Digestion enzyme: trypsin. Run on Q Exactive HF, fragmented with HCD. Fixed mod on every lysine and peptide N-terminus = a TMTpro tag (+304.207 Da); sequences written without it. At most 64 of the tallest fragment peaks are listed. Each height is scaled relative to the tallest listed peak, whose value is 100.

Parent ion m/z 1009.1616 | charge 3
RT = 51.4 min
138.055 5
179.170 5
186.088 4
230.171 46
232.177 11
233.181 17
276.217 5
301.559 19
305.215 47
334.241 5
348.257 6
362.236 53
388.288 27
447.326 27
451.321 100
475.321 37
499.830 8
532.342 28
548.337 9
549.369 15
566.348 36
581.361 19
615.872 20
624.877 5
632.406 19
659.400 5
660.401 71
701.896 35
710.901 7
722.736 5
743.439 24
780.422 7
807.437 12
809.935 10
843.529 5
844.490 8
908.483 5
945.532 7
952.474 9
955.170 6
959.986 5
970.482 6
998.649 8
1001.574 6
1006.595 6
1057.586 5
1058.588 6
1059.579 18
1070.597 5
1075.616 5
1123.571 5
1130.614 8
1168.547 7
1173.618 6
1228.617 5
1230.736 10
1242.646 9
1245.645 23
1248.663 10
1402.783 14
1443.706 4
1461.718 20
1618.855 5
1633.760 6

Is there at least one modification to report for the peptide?
Yes, the peptide is modified: oxidation on M5 and phosphorylation on S15.

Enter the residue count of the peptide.
19 residues in total.

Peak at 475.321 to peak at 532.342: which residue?
Measured gap 57.021 versus residue mass 57.021: a match to glycine (G).

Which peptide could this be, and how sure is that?
GLGQM[+15.9949]TTNADTDGDS[+79.9663]YKDK
Confidence: 99%
Lower-ranked matches: none

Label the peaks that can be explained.
internal GQ = 186.088 | tag ion = 305.215 | a1 = 334.241 | b1 = 362.236 | a2 = 447.326 | y1 = 451.321 | b2 = 475.321 | y3^2 = 499.830 | b3 = 532.342 | y2-18 = 548.337 | y2 = 566.348 | y4^2 = 581.361 | y5-98^2 = 615.872 | a4 = 632.406 | b4 = 660.401 | y7-98^2 = 701.896 | b5-64 = 743.439 | b5 = 807.437 | y9-98^2 = 809.935 | b6-64 = 844.490 | b6 = 908.483 | b7-64 = 945.532 | y12-98^2 = 959.986 | y3 = 998.649 | b8-64 = 1059.579 | b8 = 1123.571 | b9-64 = 1130.614 | y5-98 = 1230.736 | b10-64 = 1245.645 | y7-98 = 1402.783 | b12-64 = 1461.718 | y9-98 = 1618.855 | b14-64 = 1633.760